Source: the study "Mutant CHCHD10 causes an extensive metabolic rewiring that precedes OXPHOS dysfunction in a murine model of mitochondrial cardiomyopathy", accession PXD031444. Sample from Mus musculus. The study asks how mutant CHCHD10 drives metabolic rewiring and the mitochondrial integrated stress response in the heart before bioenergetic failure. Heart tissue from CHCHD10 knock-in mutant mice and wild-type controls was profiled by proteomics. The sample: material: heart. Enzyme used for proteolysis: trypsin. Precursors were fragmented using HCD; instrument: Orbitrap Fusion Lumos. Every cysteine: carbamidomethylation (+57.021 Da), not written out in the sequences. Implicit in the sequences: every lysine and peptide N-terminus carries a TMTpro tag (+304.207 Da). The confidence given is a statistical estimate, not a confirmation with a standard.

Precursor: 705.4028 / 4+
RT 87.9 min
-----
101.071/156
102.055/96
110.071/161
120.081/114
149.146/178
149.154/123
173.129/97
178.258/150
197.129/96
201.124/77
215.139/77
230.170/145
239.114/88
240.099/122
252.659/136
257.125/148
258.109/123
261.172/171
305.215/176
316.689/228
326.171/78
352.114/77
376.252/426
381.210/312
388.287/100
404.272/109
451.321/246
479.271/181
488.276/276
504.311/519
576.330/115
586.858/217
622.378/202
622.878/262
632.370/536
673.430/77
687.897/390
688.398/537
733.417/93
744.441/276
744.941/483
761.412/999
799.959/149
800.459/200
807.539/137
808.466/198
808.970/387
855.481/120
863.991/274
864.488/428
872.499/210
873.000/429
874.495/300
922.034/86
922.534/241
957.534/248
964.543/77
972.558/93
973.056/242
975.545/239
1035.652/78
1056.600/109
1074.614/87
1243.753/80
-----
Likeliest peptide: AQQEITVQQLMAHLDSIRK as its M+1 isotope
Match confidence: 90%
Other candidates: none in contention
PTMs: only the fixed ones | Elemental formula: C110[13C]14H211N31[15N]4O36S | Share of listed intensity explained: 80% | Source protein: Coiled-coil domain-containing protein 90B, mitochondrial (Ccdc90b, Q8C3X2) | Position in protein: 106-124 | Taxon: Mus musculus
Ions assigned: imm Q 101.071 | imm E 102.055 | imm H 110.071 | internal-TV-CO 173.129 | internal-IT-H2O 197.129 | internal-TV 201.124 | internal-IT 215.139 | internal-QE-H2O 240.099 | internal-QQ 257.125 | internal-QE 258.109 | tag ion 305.215 | b1 376.252 | y4++ 404.272 | y1 451.321 | b2 504.311 | y7++ 586.858 | y8++ 622.378 | y8++ 13C 622.878 | b3 632.370 | y9++ 687.897 | y9++ 13C 688.398 | a4 733.417 | y10++ 744.441 | y10++ 13C 744.941 | b4 761.412 | y11-NH3++ 799.959 | y11-NH3++ 13C 800.459 | y4 807.539 | y11++ 808.466 | y11++ 13C 808.970 | y12-NH3++ 863.991 | y12-NH3++ 13C 864.488 | y12++ 872.499 | y12++ 13C 873.000 | b5 874.495 | y13++ 922.034 | y13++ 13C 922.534 | b6-H2O 957.534 | y14++ 972.558 | y14++ 13C 973.056 | b6 975.545 | y6 1035.652 | b7-H2O 1056.600 | b7 1074.614 | y8 1243.753